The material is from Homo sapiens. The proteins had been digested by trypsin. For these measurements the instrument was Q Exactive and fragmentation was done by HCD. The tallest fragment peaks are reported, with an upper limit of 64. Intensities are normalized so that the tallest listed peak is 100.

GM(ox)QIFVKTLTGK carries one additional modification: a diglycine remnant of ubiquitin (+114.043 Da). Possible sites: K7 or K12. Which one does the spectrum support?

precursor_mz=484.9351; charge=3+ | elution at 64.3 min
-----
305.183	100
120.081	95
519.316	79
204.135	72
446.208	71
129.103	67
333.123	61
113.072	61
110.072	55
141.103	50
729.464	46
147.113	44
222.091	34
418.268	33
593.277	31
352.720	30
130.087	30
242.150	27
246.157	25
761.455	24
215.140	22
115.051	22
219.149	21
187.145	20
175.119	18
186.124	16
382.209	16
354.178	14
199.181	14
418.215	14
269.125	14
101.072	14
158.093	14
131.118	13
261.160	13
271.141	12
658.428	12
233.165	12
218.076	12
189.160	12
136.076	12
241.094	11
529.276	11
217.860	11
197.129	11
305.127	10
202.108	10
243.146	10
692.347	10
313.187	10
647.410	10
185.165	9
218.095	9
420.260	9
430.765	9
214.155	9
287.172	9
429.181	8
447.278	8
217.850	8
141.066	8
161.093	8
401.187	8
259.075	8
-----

On the basis of y2 at 204.135, y3 at 305.183 and y5 at 519.316, the site that fits is K7, not K12. The modified residue is K7: GM(ox)QIFVK(gg)TLTGK.

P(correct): 99%
Fragment ions:
* 147.11 = y1
* 204.14 = y2
* 305.18 = y3
* 418.27 = y4
* 519.32 = y5
* 761.46 = y6
* 430.77 = y7²⁺
* 333.12 = b3
* 446.21 = b4
* 593.28 = b5
* 692.35 = b6
* 129.10 = y1-H2O
* 130.09 = y1-NH3
* 186.12 = y2-H2O
* 287.17 = y3-H2O
* 141.07 = b2-CH4SO
* 269.13 = b3-CH4SO
* 382.21 = b4-CH4SO
* 429.18 = b4-NH3
* 529.28 = b5-CH4SO
* 305.13 = a3
* 418.22 = a4
* 187.15 = TL-CO internal
* 197.13 = TL-H2O internal
* 214.16 = QI-CO internal
* 215.14 = TL internal
* 233.17 = IF-CO internal
* 242.15 = QI internal
* 261.16 = IF internal
* 101.07 = imm Q
* 120.08 = imm F